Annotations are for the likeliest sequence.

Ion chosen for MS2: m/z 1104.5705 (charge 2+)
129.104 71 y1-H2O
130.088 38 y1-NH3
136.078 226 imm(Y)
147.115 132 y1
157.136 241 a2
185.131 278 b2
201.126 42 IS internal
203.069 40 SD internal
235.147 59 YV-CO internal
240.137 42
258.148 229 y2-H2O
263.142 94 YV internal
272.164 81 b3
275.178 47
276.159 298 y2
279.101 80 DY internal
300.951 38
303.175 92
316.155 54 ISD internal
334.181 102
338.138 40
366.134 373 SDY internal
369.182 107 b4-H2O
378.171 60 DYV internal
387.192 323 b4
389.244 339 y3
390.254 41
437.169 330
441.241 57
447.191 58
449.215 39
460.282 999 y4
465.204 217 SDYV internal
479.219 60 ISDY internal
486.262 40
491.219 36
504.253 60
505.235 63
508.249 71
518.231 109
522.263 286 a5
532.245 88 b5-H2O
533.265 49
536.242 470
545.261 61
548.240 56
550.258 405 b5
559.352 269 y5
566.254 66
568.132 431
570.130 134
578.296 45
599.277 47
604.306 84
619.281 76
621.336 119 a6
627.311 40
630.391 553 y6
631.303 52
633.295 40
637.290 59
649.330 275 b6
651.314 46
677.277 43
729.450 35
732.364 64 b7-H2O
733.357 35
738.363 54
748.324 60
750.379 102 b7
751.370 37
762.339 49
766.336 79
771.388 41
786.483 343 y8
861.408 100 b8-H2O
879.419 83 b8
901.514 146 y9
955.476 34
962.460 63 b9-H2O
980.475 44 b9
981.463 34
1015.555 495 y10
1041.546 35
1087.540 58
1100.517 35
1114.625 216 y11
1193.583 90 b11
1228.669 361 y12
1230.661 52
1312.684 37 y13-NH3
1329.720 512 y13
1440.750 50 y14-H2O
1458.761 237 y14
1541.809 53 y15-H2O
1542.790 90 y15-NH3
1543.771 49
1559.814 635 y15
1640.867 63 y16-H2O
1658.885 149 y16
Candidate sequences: {"AISDYVTETNVNDGVAVAIEK": "99%"}
Mods: none; Theoretical neutral mass: 2207.0958 Da; Error: +13.9 ppm; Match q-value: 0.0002; Measured neutral mass: 2207.126 Da

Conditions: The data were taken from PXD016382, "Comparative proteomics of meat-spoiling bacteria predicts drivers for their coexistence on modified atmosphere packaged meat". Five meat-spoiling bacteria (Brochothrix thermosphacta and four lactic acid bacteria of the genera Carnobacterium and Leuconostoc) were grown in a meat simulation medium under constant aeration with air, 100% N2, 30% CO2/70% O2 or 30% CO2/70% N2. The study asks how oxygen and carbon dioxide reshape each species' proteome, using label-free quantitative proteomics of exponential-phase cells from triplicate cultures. The sample: material: bacterial cells; medium: meat simulation medium; time: exponential growth phase. The peptides result from digestion with trypsin. Measured on Q Exactive HF-X (HCD).